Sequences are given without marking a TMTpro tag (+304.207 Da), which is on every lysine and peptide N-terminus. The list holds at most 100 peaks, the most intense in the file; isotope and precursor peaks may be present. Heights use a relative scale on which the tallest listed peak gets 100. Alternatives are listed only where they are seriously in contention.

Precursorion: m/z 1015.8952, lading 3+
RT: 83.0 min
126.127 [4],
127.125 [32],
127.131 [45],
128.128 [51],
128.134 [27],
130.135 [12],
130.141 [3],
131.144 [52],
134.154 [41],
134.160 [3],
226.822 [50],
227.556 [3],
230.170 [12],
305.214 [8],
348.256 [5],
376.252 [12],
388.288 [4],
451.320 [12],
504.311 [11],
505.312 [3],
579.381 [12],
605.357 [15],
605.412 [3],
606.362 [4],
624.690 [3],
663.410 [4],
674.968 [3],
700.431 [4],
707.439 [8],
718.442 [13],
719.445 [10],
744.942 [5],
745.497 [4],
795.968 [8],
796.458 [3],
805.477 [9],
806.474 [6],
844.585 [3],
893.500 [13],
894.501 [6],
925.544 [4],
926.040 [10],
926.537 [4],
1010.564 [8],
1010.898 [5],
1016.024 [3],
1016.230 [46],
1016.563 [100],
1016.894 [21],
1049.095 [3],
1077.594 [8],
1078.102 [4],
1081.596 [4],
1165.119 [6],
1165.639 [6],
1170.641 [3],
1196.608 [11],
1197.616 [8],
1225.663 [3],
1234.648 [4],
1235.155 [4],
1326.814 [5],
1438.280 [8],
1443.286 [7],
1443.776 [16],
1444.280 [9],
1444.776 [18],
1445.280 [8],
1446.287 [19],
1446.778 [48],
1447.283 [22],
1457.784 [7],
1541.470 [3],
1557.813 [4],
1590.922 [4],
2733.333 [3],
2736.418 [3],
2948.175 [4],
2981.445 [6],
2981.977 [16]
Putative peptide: AQTISFEDFITYKGEQGAK [confident]
Modifications: only the fixed ones
Molecular formula: C120[13C]21H220N26[15N]6O41
Monoisotopic mass: 3044.6640 Da
Precursor mass error: -0.1 ppm
Intensity explained: 46%
Bonds covered: 13 of 18
Precursor neutral mass: 3044.664 Da
Residues the ladder does not order: F6-E7, F9-T11, G14-E15, G17-A18
Labelled peaks: y1 +K at 451.32, y3 +GA at 579.38, y4 +Q at 707.44, y6 +GE at 893.50, y7 2+ +K at 663.41, y8 2+ +Y at 744.94, y11 2+ +FIT at 925.54, b1 +A at 376.25, b2 +Q at 504.31, b3 +T at 605.36, b4 +I at 718.44, b5 +S at 805.48, b7 +FE at 1081.60, b8 +D at 1196.61, b11 +FIT at 1557.81, b4-H2O at 700.43, a1 at 348.26, cleaved tag at 305.21, reporter at 126.13, reporter at 127.13, reporter at 127.13, reporter at 128.13, reporter at 128.13, reporter at 130.14, reporter at 130.14, reporter at 131.14, reporter at 134.15, reporter at 134.16, b2 iso1 at 505.31, b3 iso1 at 606.36, b4 iso1 at 719.45, b5 iso1 at 806.47, y6 iso1 at 894.50, b8 iso1 at 1197.62

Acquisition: Proteins were proteolysed with trypsin. Instrument = Orbitrap Fusion Lumos.